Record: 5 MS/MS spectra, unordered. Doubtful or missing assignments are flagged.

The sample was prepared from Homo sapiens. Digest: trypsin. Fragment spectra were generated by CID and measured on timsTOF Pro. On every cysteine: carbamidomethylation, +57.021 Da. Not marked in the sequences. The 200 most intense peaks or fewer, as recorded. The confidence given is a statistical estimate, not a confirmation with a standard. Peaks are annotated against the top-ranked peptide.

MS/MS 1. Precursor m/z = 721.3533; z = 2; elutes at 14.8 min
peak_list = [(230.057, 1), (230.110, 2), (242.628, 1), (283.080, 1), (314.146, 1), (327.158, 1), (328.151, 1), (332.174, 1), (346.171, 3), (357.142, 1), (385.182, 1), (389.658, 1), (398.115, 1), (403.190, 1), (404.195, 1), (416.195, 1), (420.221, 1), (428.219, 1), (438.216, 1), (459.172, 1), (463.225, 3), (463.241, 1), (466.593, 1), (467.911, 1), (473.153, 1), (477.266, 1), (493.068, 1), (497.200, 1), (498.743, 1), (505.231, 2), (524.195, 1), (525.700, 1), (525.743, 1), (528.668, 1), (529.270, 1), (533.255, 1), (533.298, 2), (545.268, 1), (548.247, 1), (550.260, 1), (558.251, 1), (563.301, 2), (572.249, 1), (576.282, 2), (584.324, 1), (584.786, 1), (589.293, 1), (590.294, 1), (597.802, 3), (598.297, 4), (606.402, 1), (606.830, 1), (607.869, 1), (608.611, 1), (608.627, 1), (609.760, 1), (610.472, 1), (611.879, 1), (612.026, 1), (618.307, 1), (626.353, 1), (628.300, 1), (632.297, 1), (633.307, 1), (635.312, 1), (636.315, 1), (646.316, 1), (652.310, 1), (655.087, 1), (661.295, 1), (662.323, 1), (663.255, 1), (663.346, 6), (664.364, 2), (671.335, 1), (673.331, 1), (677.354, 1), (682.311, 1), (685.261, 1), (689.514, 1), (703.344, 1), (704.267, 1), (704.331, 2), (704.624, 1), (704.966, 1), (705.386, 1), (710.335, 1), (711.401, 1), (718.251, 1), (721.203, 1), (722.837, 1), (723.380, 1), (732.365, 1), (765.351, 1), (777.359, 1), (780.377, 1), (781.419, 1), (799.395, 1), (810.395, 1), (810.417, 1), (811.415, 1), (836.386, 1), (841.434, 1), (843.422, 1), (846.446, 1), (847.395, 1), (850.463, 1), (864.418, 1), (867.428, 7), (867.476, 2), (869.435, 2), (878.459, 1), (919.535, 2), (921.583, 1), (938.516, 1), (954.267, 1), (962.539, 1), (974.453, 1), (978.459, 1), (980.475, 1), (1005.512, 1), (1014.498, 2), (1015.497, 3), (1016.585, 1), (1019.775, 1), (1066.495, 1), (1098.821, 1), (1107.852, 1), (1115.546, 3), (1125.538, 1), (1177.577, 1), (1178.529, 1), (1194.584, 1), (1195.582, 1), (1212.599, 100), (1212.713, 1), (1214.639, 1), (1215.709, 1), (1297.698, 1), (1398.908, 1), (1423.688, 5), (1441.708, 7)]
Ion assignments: 230.110 b2 | 346.171 int. PTF | 463.225 y3 | 498.743 y8-H2O++ | 545.268 y4-NH3 | 550.260 int. PTFGF | 558.251 b5-NH3 | 597.802 y10-H2O++ | 598.297 y10-NH3++ | 632.297 b6 | 646.316 y5-NH3 | 662.323 y11-NH3++ | 663.346 y5 | 810.417 y6 | 811.415 y6 M+1 | 867.428 y7 | 1014.498 y8 | 1015.497 y8 M+1 | 1115.546 y9 | 1194.584 y10-H2O | 1195.582 y10-NH3 | 1212.599 y10 | 1441.708 p
Peptide: TQPTFGFTVNW(ox)K
How sure: 0.65

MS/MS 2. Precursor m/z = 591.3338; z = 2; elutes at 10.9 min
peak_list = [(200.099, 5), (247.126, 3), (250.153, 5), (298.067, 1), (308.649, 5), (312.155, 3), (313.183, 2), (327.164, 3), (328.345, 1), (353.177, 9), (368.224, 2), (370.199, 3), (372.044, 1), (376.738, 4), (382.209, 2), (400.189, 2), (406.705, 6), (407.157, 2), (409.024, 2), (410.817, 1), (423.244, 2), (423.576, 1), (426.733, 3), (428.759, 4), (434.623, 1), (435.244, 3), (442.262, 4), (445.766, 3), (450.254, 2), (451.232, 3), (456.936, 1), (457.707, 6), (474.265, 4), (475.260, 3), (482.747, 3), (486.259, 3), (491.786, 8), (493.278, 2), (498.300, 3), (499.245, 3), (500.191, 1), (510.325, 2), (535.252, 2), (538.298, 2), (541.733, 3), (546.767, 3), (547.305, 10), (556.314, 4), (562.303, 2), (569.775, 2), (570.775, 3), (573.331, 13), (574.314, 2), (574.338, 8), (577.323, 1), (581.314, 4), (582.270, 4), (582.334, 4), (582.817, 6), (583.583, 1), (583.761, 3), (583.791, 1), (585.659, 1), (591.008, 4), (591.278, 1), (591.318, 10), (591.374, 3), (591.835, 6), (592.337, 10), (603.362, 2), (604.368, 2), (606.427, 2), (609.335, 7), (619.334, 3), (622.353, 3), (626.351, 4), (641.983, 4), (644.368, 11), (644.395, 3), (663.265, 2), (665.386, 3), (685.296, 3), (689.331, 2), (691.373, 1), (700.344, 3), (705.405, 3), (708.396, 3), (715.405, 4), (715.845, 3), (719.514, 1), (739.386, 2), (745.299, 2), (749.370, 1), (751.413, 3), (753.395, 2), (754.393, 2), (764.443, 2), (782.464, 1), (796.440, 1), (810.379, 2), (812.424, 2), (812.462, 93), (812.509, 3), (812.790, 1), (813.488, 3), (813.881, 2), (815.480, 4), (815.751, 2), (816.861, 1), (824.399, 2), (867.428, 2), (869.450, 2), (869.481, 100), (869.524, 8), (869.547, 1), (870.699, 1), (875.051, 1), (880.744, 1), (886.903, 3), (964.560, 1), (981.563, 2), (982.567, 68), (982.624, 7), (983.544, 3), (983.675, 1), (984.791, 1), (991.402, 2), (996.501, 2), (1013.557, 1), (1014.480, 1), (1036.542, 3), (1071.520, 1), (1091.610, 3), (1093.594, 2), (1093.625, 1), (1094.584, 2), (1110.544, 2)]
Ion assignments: none
Peptide: none found

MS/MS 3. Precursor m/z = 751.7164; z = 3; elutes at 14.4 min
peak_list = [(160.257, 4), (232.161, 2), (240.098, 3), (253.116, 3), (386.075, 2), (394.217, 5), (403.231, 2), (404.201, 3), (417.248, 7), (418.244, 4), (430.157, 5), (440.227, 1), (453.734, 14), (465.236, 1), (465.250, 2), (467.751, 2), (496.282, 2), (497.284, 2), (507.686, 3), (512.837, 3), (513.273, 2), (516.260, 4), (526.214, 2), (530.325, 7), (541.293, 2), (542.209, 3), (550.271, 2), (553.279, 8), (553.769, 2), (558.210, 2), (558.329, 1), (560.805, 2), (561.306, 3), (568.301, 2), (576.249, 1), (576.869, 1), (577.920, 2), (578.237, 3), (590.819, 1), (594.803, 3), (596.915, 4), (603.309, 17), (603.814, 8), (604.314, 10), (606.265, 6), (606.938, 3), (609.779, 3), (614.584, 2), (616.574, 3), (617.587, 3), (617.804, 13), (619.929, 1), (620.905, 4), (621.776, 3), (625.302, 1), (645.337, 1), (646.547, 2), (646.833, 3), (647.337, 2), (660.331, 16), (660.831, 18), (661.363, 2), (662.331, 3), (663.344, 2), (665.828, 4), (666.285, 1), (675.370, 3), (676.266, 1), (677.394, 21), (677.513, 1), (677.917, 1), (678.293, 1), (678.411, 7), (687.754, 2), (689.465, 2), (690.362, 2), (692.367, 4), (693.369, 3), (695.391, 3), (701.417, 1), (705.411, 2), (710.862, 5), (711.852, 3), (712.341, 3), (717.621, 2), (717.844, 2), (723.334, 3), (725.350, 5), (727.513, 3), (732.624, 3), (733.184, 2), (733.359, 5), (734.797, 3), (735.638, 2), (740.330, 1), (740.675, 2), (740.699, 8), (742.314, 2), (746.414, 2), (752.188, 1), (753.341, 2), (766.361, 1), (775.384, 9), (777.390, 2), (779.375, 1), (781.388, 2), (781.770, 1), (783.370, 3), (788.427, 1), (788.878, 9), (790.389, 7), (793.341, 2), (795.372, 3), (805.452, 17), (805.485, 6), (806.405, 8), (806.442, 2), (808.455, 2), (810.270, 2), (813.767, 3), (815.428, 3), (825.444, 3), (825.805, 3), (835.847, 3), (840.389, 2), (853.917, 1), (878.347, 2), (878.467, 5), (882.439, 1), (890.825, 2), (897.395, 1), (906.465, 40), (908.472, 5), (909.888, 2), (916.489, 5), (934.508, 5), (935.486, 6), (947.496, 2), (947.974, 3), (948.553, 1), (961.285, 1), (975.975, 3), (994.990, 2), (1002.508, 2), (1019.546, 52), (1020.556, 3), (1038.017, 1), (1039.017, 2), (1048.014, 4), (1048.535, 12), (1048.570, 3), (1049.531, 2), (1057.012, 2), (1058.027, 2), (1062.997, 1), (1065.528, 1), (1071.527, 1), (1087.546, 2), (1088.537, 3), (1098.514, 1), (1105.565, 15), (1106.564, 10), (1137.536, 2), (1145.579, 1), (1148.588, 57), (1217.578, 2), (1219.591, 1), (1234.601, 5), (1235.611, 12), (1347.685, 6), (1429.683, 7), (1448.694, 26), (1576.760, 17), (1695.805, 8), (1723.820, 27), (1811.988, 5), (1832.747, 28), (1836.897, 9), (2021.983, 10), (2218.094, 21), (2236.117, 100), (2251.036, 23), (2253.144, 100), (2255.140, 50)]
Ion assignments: none
Peptide: no confident match

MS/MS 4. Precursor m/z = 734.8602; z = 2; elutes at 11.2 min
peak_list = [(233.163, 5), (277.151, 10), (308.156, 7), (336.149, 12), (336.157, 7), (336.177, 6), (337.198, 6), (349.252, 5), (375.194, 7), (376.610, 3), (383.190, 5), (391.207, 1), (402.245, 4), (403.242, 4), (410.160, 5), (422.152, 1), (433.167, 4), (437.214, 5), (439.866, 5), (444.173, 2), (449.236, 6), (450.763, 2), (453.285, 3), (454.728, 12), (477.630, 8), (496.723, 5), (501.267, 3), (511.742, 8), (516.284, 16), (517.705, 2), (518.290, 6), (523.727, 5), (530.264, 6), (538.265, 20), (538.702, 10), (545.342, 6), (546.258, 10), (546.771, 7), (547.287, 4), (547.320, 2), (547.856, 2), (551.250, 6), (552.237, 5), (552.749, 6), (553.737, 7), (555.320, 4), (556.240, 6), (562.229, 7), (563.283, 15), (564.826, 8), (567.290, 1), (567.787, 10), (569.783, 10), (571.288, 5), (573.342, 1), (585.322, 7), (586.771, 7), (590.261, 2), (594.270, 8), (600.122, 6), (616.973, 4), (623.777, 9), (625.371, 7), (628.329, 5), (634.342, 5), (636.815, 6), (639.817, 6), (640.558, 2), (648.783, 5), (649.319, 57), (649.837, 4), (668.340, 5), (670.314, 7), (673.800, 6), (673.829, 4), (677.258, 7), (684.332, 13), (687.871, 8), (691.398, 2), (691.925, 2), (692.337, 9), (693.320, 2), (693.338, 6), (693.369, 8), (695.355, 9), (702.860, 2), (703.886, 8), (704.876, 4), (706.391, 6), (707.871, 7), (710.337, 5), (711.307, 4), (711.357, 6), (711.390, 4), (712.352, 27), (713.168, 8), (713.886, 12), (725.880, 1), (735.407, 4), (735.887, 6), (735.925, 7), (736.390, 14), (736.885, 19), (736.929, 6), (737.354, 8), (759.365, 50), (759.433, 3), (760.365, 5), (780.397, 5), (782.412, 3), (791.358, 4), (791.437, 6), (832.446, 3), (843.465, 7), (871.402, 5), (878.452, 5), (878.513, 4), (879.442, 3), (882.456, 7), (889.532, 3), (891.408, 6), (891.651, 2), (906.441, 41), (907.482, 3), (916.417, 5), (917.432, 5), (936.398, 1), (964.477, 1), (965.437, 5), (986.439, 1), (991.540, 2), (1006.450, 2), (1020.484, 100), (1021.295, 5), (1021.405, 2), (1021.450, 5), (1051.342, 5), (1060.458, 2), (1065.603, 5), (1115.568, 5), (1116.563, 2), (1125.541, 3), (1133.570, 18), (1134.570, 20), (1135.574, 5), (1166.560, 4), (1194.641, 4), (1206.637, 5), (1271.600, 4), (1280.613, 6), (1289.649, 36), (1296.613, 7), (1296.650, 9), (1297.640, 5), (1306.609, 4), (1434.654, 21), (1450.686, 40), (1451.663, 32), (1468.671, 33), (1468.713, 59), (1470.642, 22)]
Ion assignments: none
Peptide: no confident match

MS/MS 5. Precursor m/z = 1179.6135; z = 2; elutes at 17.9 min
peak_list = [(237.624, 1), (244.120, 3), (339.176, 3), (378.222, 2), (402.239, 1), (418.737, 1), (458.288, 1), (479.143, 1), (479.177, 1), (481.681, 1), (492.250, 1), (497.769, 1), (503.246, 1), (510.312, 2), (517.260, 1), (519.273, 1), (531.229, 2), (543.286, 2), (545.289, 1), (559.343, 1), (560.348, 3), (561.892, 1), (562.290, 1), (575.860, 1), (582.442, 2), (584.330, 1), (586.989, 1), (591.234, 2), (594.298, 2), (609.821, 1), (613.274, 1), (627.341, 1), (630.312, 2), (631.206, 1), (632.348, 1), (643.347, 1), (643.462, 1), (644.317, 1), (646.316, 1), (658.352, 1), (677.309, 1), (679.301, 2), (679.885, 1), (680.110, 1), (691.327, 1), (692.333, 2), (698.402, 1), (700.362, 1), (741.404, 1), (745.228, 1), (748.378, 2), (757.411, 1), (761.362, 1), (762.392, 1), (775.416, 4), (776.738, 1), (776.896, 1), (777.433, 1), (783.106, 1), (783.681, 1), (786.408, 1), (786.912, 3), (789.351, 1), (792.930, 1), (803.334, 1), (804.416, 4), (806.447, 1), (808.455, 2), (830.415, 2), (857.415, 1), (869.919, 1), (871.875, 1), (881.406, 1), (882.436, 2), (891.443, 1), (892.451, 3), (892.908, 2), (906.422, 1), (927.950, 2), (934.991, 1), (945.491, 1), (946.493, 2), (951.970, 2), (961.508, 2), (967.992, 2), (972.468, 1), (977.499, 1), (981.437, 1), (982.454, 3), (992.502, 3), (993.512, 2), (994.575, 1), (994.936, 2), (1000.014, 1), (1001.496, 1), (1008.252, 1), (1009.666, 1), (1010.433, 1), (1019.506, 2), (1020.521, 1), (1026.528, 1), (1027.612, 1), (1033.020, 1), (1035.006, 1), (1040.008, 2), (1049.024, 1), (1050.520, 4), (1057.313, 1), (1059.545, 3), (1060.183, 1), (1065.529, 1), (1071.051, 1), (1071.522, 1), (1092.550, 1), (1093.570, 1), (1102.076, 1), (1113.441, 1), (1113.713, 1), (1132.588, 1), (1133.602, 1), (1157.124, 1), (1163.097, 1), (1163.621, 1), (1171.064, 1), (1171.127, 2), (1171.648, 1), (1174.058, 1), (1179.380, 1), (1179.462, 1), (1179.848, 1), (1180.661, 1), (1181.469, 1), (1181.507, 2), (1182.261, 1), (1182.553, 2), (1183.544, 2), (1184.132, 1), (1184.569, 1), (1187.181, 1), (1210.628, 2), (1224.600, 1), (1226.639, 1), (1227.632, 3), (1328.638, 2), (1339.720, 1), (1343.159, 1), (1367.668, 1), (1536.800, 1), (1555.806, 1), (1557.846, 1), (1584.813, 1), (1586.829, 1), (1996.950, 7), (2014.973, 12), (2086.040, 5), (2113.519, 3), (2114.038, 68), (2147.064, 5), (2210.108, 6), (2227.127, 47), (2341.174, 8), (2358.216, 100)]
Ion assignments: 479.177 int. YDAE | 559.343 y5 | 562.290 b5 | 691.327 b6 | 757.411 y7-H2O | 775.416 y7 | 786.408 b7-H2O | 804.416 b7 | 891.443 b8 | 1001.496 b9-H2O | 1019.506 b9 | 1132.588 b10 | 1226.639 y11 | 1339.720 y12 | 1536.800 y14-H2O | 1996.950 b18-H2O | 2014.973 b18 | 2086.040 a19 | 2114.038 b19 | 2210.108 b20-NH3 | 2227.127 b20 | 2358.216 p
Peptide: VLYDAEISQIHQSVTDTNVIL
How sure: 0.99
Share of listed intensity explained: 59%